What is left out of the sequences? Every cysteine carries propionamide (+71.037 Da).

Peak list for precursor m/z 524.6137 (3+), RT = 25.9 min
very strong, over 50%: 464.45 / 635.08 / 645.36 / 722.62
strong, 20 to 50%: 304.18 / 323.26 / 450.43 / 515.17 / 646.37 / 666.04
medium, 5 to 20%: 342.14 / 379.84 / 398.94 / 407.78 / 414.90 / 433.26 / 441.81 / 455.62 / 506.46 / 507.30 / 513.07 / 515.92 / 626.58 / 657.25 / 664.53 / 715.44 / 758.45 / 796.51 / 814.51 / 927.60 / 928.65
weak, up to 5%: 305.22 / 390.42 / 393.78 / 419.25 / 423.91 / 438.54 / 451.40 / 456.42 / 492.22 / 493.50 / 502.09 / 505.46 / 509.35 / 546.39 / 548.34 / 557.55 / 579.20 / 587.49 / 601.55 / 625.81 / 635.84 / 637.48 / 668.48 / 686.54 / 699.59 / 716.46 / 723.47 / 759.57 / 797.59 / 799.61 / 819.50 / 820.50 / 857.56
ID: KLETDKVIPEDER
Posterior probability: 99%
Formula: C67H114N18O25
Monoisotopic mass: 1570.8203 Da
Precursor mass error: -0.6 ppm
Matched intensity: 60%
Bond coverage: 8 of 12
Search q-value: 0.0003
Observed mass: 1570.819 Da
Order not fixed by the main ion series: E3-K6, E12-R13
Annotation: 645.36 is y5, 635.08 is b11++, 464.45 is b8++, 722.62 is y12++, 304.18 is y2, 646.37 is y5 M+1, 666.04 is y11++, 455.62 is b8-H2O++ or b8-NH3++, 927.60 is b8, 398.94 is b7-H2O++, 758.45 is y6, 715.44 is b6, 814.51 is b7, 407.78 is b7++, 796.51 is b7-H2O, 928.65 is b8 M+1, 759.57 is y6 M+1, 548.34 is y4, 716.46 is b6 M+1, 797.59 is b7-H2O M+1, 419.25 is y3, 857.56 is y7

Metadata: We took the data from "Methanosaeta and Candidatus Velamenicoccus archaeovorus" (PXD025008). Sample details: run type: fraction series; organism: Methanosaeta and Candidatus Velamenicoccus archaeovorus (enrichment culture); material: cells; medium: methanogenic medium with limonene as carbon source; extract: 10 000 S pellet (10kS cells); fraction: gel slice 10. Peptides were generated by digestion with trypsin. Precursors were fragmented using CID; instrument: LTQ Orbitrap Velos. Fragment m/z values are accurate only to about 0.5.